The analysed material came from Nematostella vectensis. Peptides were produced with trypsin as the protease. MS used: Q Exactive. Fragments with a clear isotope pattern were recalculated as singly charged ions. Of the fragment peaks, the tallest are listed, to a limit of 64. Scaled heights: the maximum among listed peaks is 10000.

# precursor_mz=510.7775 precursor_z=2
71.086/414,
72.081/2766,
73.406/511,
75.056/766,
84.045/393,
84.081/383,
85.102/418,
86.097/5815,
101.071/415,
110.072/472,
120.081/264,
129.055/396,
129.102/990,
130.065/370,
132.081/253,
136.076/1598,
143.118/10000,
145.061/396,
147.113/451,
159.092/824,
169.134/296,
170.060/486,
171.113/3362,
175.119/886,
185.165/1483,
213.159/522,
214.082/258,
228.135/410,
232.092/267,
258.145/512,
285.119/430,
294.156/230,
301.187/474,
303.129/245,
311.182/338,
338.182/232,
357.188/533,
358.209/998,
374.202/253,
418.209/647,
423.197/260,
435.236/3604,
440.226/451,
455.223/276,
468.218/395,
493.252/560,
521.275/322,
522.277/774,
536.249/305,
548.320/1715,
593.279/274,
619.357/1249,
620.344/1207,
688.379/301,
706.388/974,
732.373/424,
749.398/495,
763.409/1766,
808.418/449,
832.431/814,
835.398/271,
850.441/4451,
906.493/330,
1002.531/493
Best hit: GISGSALPYR, probability 0.99
Elemental formula: C45H73N13O14
Theoretical neutral mass: 1019.5400 Da
Share of listed intensity explained: 63%
Protein: Small ribosomal subunit protein uS15 (NEMVEDRAFT_v1g235818, A7SQP1)
Position in protein: 10-19
Neutral mass: 1019.540 Da
Order taken from the database: G1-I2
Ions assigned: 175.119 -> y_1 +R, 338.182 -> y_2 +Y, 435.236 -> y_3 +P, 548.320 -> y_4 +L, 619.357 -> y_5 +A, 706.388 -> y_6 +S, 763.409 -> y_7 +G, 850.441 -> y_8 +S, 171.113 -> b_2 +GI, 258.145 -> b_3 +S, 418.209 -> y_3-NH3, 688.379 -> y_6-H2O, 832.431 -> y_8-H2O, 455.223 -> b_6-H2O, 143.118 -> a_2, 145.061 -> internal SG, 214.082 -> internal SGS-H2O, 232.092 -> internal SGS, 303.129 -> internal SGSA, 86.097 -> L/I immonium, 136.076 -> Y immonium